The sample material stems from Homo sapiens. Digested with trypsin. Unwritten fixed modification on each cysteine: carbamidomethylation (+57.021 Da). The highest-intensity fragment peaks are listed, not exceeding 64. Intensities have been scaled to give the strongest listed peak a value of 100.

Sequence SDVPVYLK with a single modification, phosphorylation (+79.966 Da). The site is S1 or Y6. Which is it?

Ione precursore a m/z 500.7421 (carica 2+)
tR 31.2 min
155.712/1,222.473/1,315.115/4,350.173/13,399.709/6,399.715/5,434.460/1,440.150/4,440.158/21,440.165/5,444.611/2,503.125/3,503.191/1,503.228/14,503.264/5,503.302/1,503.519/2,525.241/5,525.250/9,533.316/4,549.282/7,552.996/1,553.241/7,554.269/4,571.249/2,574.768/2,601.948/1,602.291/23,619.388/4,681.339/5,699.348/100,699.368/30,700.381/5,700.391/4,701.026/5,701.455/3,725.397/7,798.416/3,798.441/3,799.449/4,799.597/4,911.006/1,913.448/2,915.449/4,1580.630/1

site: Y6 | peptide: SDVPVY[+79.9663]LK. Localization to Y6 is in line with y3 at 503.228, y4 at 602.291 and y5 at 699.348; localization to S1 is not.

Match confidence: very strong
Explained peaks: 503.228 y3, 602.291 y4, 699.348 y5, 350.173 y5^2, 798.416 y6, 399.709 y6^2, 913.448 y7, 440.158 internal-PVY[+79.9663], 553.241 internal-PVY[+79.9663]L